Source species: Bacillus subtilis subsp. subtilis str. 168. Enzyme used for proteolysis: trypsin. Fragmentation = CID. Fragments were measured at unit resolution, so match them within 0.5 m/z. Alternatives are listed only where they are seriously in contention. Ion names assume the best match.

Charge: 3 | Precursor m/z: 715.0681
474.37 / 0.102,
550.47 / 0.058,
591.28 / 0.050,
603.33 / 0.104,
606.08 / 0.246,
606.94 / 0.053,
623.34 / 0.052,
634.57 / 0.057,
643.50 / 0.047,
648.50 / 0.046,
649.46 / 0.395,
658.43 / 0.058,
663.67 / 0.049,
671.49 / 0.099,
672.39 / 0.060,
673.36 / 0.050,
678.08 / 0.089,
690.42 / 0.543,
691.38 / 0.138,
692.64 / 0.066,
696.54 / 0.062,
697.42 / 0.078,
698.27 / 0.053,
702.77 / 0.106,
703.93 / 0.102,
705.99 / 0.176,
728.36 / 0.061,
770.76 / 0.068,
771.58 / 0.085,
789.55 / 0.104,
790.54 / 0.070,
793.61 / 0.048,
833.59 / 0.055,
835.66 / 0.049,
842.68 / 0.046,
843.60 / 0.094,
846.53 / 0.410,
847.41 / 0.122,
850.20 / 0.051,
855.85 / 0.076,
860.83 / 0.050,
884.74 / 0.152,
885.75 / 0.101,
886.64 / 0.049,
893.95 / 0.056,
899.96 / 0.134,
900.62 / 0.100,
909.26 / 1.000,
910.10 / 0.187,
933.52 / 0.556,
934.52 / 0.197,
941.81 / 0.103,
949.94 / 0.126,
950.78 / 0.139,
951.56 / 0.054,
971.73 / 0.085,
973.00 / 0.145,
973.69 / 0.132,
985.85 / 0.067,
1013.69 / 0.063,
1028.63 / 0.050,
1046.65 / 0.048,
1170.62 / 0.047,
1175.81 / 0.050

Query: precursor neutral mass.
(m/z − 1.00728) × 3 = 2142.182 Da.

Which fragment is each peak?
y4 (474.37), y5 +E (603.33), y6 +S (690.42), y7 +V (789.55), y8 +G (846.53), y9 +S (933.52), y10 +I (1046.65), y17 2+ (909.26), y18 2+ +K (973.00), b11 2+ (606.08), b12 2+ +S (649.46), b13 2+ +G (678.08), b16 2+ +VSE (835.66), b18 2+ +EV (949.94), y10-H2O (1028.63), b9-H2O (950.78), a8 (793.61), b17 2+ or y17-H2O 2+ (899.96), y6 isotope (691.38), y8 isotope (847.41), y9 isotope (934.52)

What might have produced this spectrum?
VVKPGKVLFEISGVSEEVAR
Probability: 0.99

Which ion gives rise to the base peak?
The ion y17 2+ gives the peak at m/z 909.26; it corresponds to the last 17 residues (PGKVLFEISGVSEEVAR), charge 2+.